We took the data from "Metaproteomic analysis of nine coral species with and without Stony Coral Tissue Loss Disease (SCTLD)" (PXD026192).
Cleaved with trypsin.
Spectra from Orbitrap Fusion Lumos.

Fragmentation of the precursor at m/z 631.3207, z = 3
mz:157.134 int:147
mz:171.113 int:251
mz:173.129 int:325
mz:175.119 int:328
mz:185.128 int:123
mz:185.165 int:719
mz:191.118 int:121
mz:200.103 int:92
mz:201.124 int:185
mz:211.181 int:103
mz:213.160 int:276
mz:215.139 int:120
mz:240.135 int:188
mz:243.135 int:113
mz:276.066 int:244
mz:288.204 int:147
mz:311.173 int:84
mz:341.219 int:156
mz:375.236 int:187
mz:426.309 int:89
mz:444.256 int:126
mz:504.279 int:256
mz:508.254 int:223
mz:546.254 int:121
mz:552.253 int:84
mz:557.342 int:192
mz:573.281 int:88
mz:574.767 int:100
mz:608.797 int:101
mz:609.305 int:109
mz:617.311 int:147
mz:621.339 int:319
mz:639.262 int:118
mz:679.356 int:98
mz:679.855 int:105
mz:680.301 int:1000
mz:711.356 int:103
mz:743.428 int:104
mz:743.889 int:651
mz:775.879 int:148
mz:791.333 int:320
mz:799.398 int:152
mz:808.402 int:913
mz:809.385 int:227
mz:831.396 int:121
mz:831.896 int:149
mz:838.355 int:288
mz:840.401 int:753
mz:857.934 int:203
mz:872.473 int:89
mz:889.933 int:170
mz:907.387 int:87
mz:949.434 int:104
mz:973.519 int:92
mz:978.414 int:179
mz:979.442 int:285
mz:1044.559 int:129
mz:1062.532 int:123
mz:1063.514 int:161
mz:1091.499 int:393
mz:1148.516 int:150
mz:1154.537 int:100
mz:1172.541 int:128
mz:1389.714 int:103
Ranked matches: {"LVEEN(deam)RVDESVLSM(ox)VR": "90%"}
PTMs: deamidation on N5 and oxidation on M14; Molecular formula: C78H134N22O30S; Theoretical neutral mass: 1890.9357 Da; Precursor mass error: +2.4 ppm; Share of listed intensity explained: 39%; Backbone bonds with an ion: 8 of 15; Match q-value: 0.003; Neutral mass: 1890.940 Da; Residues the ladder does not order: N5-S10, S13-V15
Annotation: y1 at 175.119 | a2 at 185.165 | b2 at 213.160 | y5^2+ at 311.173 | y4-CH4SO at 444.256 | y4 at 508.254 | y5-CH4SO at 557.342 | y5 at 621.339 | y12-CH4SO^2+ at 679.356 | y12-CH4SO^2+ isotope at 679.855 | y12^2+ at 711.356 | y13^2+ at 775.879 | y14-CH4SO^2+ at 808.402 | y14-H2O^2+ at 831.396 | y14-H2O^2+ isotope at 831.896 | y14^2+ at 840.401 | y15-CH4SO^2+ at 857.934 | y15^2+ at 889.933 | b10-H2O at 1154.537 | b10 at 1172.541